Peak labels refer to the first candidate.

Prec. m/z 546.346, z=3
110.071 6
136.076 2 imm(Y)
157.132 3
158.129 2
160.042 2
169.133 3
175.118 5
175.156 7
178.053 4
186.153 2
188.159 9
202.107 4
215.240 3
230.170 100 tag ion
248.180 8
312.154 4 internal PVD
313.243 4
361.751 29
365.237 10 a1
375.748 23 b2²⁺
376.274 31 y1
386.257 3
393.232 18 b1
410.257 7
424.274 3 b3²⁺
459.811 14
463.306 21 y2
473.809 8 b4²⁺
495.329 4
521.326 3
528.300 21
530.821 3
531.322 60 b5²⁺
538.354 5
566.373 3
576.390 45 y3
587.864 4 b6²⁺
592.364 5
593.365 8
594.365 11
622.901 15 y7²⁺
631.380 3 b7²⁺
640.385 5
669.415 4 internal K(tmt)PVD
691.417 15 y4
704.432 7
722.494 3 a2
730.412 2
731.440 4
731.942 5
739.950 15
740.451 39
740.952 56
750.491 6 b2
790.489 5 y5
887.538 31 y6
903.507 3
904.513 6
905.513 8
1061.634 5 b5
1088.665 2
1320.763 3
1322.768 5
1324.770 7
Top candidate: (tmt)-YK(tmt)PVDLSK(tmt)
Confidence: confident
PTMs: a TMT 6/10/11-plex tag on the N-terminus, a TMT 6/10/11-plex tag on K2 and a TMT 6/10/11-plex tag on K8
Chemical formula: C68[13C]12H132N13[15N]3O19
Calculated monoisotopic mass: 1636.0168 Da

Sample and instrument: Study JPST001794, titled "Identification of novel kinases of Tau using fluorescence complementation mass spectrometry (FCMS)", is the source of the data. The sample was taken from Homo sapiens. Sample details: treatment: in vitro phosphorylation by ZAP70. Protease used: trypsin.